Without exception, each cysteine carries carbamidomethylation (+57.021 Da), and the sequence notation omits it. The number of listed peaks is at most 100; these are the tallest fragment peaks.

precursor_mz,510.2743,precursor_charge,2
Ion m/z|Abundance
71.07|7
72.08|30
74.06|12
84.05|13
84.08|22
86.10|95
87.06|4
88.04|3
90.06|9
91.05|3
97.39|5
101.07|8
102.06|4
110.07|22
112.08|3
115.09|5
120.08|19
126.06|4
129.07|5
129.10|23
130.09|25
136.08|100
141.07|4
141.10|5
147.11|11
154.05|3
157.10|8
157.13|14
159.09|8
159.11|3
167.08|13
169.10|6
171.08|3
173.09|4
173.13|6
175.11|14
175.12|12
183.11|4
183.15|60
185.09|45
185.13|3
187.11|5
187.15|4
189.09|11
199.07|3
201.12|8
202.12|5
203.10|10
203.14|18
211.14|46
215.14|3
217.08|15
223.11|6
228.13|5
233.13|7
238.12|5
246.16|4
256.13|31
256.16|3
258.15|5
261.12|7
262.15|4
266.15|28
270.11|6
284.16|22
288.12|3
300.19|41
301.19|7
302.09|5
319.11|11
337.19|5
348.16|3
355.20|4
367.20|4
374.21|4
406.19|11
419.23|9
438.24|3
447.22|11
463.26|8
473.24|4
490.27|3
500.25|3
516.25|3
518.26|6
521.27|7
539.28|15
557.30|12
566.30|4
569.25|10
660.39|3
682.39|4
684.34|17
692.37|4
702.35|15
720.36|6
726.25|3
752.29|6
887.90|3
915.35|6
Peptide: TTAPSVYPLA
Match confidence: confident
Calculated monoisotopic mass: 1018.5335 Da; Intensity explained: 46%; Cleavages seen: 5 of 9; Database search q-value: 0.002; Peptide ends: one end was not made by the enzyme; Residues whose order the peaks leave open: A3-V6
Ions assigned:
| m/z | ion |
|---|---|
| 72.08 | Imm-V |
| 74.06 | a(1) |
| 86.10 | Imm-L/I |
| 90.06 | y(1) |
| 136.08 | Imm-Y |
| 175.11 | a(2) |
| 185.09 | b(2)-18 |
| 185.13 | y(2)-18 |
| 203.10 | b(2) |
| 203.14 | y(2) |
| 256.13 | b(3)-18 |
| 266.15 | internal-PSV-18 |
| 284.16 | internal-PSV |
| 300.19 | y(3) |
| 355.20 | internal-APSV |
| 374.21 | internal-YPL |
| 447.22 | internal-PSVY |
| 463.26 | y(4) |
| 539.28 | b(6)-18 |
| 557.30 | b(6) |
| 692.37 | a(7) |
| 702.35 | b(7)-18 |
| 720.36 | b(7) |

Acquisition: The enzyme used for digestion was trypsin. Measured on Q Exactive HF (HCD).